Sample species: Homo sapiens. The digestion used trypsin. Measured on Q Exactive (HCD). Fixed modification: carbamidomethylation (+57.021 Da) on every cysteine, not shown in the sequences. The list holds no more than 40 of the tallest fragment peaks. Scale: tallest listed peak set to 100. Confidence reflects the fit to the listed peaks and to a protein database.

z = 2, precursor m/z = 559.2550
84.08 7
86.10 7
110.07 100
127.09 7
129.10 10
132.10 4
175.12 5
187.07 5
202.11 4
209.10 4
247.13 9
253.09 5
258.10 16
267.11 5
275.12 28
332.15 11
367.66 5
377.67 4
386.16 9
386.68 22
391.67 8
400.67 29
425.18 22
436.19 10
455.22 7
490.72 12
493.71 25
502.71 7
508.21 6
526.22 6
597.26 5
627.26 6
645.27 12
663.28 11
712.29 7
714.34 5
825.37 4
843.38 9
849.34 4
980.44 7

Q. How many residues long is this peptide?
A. Length: 10 residues.

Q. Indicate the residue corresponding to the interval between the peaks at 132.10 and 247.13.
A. Gap 115.03: aspartate (D), residue mass 115.03.

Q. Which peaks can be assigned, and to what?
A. 132.10 -> y1 +I; 247.13 -> y2 +D; 455.22 -> y4 +HA; 714.34 -> y7 +AST; 843.38 -> y8 +E; 980.44 -> y9 +H; 490.72 -> y9^2+; 275.12 -> b2 +HH; 663.28 -> b6; 332.15 -> b6^2+; 400.67 -> b7^2+ +H; 436.19 -> b8^2+ +A; 493.71 -> b9^2+ +D; 825.37 -> y8-H2O; 386.16 -> b3-H2O; 645.27 -> b6-H2O; 391.67 -> b7-H2O^2+; 187.07 -> int(AD); 209.10 -> int(HA); 267.11 -> int(HE); 425.18 -> int(HEAS); 86.10 -> immonium L/I; 110.07 -> immonium H

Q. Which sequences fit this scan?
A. HHEASTHADI, 0.99

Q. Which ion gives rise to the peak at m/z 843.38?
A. The ion at m/z 843.38 is y8, corresponding to the last 8 residues (EASTHADI), charge 1+.

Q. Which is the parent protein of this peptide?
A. Filaggrin (FLG, P20930), residues 2858 to 2867.